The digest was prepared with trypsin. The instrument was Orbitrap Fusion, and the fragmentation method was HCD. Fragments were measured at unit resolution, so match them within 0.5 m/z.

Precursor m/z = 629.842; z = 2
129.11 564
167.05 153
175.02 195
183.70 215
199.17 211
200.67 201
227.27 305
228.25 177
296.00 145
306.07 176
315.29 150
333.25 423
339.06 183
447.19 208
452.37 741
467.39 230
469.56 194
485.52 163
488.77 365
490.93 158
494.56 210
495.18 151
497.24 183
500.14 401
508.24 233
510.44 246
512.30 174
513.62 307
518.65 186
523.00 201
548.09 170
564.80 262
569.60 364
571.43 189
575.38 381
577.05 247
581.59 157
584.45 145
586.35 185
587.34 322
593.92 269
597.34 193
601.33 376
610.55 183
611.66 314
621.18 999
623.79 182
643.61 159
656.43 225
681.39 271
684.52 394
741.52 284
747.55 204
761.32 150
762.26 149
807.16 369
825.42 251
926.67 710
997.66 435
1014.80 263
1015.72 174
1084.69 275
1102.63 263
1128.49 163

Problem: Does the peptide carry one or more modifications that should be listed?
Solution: No, there is none to report.

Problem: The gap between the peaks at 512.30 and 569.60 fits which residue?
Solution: Gap 57.30: glycine (G), residue mass 57.02.

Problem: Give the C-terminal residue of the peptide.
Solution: Arginine, i.e. R.

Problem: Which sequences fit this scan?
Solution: IIERGDIEASR
Confidence: 99%
Other candidates: none close

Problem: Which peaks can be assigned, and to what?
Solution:
333.25	y3 +ASR
575.38	y5 +IE
747.55	y7 +GD
452.37	y8(2+) +R
227.27	b2 +II
512.30	b4 +ER
569.60	b5 +G
684.52	b6 +D
926.67	b8 +IE
997.66	b9 +A
1084.69	b10 +S
315.29	y3-H2O
621.18	prec-H2O(2+)

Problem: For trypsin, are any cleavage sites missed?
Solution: missed=1; after R4.

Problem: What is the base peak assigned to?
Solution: The peak at m/z 621.18 is the ion prec-H2O(2+), which here means the whole peptide after loss of water.

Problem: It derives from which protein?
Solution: Lytic murein transglycosylase (BK022_13085, A0A1S1P5H7), residues 164 to 174 (other genes whose proteins hold it: 1).